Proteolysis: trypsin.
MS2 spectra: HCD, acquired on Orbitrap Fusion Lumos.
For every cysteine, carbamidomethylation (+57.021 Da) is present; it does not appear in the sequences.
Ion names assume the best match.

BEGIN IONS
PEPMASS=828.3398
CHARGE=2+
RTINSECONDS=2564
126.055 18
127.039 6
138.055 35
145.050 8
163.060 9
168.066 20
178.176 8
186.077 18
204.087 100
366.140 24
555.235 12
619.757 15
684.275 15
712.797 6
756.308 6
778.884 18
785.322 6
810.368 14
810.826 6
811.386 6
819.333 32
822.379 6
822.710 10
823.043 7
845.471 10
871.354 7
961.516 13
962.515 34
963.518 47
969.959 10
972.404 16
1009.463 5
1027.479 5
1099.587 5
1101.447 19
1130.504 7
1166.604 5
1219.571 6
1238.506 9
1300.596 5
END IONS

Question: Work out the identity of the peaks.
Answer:
prec-H2O++: 819.333
y8: 1101.447
y7: 972.404
y9++: 619.757
b6: 684.275
b5: 555.235
y9: 1238.506
y6: 871.354
y11++: 756.308
y10++: 712.797
b7: 785.322

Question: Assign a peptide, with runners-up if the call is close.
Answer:
- GSSWHETCFTCQR (very high)

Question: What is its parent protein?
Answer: Four and a half LIM domains protein 2 (Fhl2, O70433, Mus musculus), residues 119 to 131.

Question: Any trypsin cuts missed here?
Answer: Missed sites: 0.